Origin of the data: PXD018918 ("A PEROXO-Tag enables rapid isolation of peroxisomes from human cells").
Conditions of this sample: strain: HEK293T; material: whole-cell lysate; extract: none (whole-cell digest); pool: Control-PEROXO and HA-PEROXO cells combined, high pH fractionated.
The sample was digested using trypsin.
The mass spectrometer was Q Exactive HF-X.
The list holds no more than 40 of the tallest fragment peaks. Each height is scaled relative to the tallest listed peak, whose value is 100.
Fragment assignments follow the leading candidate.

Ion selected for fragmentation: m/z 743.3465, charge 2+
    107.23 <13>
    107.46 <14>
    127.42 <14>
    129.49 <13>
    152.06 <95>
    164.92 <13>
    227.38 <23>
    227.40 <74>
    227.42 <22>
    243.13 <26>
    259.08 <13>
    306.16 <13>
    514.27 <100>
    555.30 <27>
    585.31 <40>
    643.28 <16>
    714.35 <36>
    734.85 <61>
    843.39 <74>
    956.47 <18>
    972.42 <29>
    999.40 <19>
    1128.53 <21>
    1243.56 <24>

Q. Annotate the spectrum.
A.
y6	514.27
y7 +A	585.31
y8 +E	714.35
y9 +E	843.39
y10 +I	956.47
y12 +GD	1128.53
y13 +D	1243.56
b2 +LE	243.13
b6	643.28
b9 +EEA	972.42

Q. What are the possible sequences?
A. LEDGDIEEAPGAGGR
Certainty: 0.99

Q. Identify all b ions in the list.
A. b2, b6 and b9.

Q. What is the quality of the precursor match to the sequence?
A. The m/z should be 743.3444 in theory, so the error is +2.8 ppm.

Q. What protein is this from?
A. FH1/FH2 domain-containing protein 1 (FHOD1, Q9Y613), residues 336 to 350.

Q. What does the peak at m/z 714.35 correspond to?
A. m/z 714.35 is labelled y8, which refers to the last 8 residues (EAPGAGGR), charge 1+.